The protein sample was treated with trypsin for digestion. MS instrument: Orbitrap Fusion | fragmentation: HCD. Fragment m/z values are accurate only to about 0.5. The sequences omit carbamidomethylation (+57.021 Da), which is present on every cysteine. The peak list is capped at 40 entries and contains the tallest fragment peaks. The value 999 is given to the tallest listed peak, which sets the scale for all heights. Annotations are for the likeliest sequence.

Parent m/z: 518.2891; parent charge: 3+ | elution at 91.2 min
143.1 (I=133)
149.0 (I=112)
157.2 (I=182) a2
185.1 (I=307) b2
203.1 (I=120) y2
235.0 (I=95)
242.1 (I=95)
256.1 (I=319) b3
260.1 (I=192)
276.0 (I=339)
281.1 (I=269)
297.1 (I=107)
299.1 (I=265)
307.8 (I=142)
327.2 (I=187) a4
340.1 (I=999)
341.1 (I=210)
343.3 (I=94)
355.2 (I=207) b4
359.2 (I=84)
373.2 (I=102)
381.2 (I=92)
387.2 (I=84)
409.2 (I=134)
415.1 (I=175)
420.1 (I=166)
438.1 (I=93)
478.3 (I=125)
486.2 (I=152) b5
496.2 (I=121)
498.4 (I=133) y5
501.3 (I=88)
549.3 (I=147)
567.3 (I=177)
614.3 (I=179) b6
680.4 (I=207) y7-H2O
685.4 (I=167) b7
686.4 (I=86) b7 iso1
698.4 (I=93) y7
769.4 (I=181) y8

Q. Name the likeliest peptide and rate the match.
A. IAAVMQAVATVHSAIA
Probability correct: 99%
Other candidates: none in contention

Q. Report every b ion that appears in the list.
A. b2, b3, b4, b5, b6 and b7.

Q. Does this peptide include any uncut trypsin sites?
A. Missed cleavages: none.

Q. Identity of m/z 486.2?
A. Peak at m/z 486.2, assigned b5: the first 5 residues (IAAVM), charge 1+.

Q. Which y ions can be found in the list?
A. y2, y5, y7 and y8.